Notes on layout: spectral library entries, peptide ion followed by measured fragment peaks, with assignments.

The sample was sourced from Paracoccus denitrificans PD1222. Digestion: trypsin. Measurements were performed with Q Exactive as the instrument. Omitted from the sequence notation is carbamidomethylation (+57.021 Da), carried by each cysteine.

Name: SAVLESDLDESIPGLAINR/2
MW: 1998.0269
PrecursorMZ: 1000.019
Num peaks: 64
159.077 9 b2
169.134 2
175.119 11 y1
185.165 4 int(VL-CO)
213.124 5
213.160 6 int(VL)
243.134 6 int(LE)
258.145 30 b3
280.166 9 int(SIP-H2O)
289.162 7 y2
298.177 4 int(SIP)
308.161 4
369.175 2
371.232 8 b4
374.215 4
379.235 4
387.187 2
402.247 4 y3
407.229 4
445.194 4 int(LESD)
473.285 15 y4
482.262 3 b5-H2O
487.300 2
490.265 8
500.273 5 b5
508.277 4
586.370 2 y5
589.336 12
639.848 4
640.354 5 y12-H2O++
696.893 4
702.332 6 b7
723.416 4 y7-NH3
740.442 100 y7
796.947 4
815.416 5 b8
853.525 8 y8
858.496 3
895.013 6
927.536 4
930.444 2 b9
940.555 13 y9
956.556 2
992.052 4
1042.568 9
1043.569 9
1059.488 5 b10
1069.594 12 y10
1128.514 2 b11-H2O
1141.625 8
1142.643 10
1184.628 17 y11
1273.654 2
1278.695 10
1279.699 16 y12-H2O
1297.720 9 y12
1391.778 5
1392.778 11
1401.721 2
1412.744 9 y13
1488.761 4
1491.848 4
1499.772 18 y14
1628.803 7 y15
How sure: 0.99

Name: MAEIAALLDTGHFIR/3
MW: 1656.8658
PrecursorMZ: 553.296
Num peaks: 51
115.087 11
120.081 57 Imm-F
129.066 10
129.103 70
130.069 23
136.076 79
147.044 16
147.114 20
157.134 48 int(IA-CO)
158.064 11
171.114 13
173.129 11
175.090 100 a2
175.119 59 y1
185.129 46 int(IA)
185.165 41
186.087 12
197.129 22
201.087 34 int(AE)
203.085 75 b2
211.145 11
213.160 18
215.140 43 int(EI-CO)
229.119 15 int(LD)
233.128 56
243.135 10 int(EI)
256.166 48 int(IAA)
257.126 14
261.124 22
288.204 10 y2
296.162 16 int(AEI-H2O)
314.171 41 int(AEI)
332.126 72 b3
367.200 21
446.273 15
489.997 11
517.309 54
535.267 11
572.327 14 y4
629.352 40 y5
694.380 36
730.400 60 y6
731.419 20
807.460 13
844.515 15
845.412 66
846.435 13
958.512 70 y8
1071.607 22 y9
1072.597 13
1142.636 15 y10
How sure: 0.99

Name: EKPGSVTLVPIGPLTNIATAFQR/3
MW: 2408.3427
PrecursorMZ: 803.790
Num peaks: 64
175.119 22 y1
183.149 45 int(PI-CO)
211.144 22 int(PI)
215.139 8 int(TL)
216.098 8 int(TN)
240.135 15 b2-H2O
240.170 11
268.166 29 int(PIG)
270.109 4
294.183 4 int(PLT-H2O)
303.177 4 y2
312.192 8 int(PLT)
323.172 10
341.181 9 b7-H2O++
369.212 3 int(GPLT)
384.187 3
424.219 6
425.212 3
442.229 3 int(PGSVT)
450.246 15 y3
450.306 4
478.304 4 int(PIGPL)
504.273 4
521.285 15 y4
537.303 9
555.317 13 int(PGSVTL)
616.346 7 y11++
616.846 9 y11++ 13C
618.367 7
622.331 29 y5
636.366 8
644.849 8 y12++
654.386 25
675.376 3
691.393 8
693.369 100 y6
730.447 3
731.436 7
749.923 18 y14++
794.445 4 b8-H2O
806.456 32 y7
812.447 14 b8
821.378 4
893.510 24 b9-H2O
911.519 46 b9
920.494 44 y8
940.580 9
941.580 13
1014.605 11
1015.525 18
1021.546 45 y9
1121.660 13 b11
1134.625 8 y10
1160.670 3 b12-H2O
1178.680 12 b12
1231.687 17 y11
1271.686 4 y12-NH3
1288.708 26 y12
1289.691 14
1378.790 4
1379.783 4
1401.801 3 y13
1498.831 12 y14
1499.852 8
How sure: 0.98

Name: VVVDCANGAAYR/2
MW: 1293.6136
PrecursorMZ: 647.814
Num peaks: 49
101.072 2
112.088 2 Imm-R-NH3
115.087 1 int(AA-CO)
129.102 5
133.043 8 Imm-C(cam)
143.082 2 int(AA)
147.113 1
169.098 2
171.149 100 a2
175.119 15 y1
187.108 5 int(VD-CO)
199.144 86 b2
201.124 2
204.079 1 int(CA-CO)
214.118 2
215.103 5 int(VD)
227.874 1
232.074 2 int(CA)
240.137 1
253.191 2
261.124 1
275.172 2
276.064 3 int(DC)
284.125 1
298.212 3 b3
321.158 2 y2-NH3
332.162 6
338.182 6 y2
347.100 1 int(DCA)
355.159 1
362.173 1
375.133 6 int(VDC)
409.219 7 y3
413.241 2 b4
441.699 2 y8++
480.252 2 y4
529.275 4
537.278 16 y5
547.289 2
583.329 8
612.313 5
630.322 6
651.322 22 y6
722.356 20 y7
882.390 29 y8
980.386 5 y9-NH3
997.415 48 y9
1096.484 49 y10
1195.558 2 y11
How sure: 0.99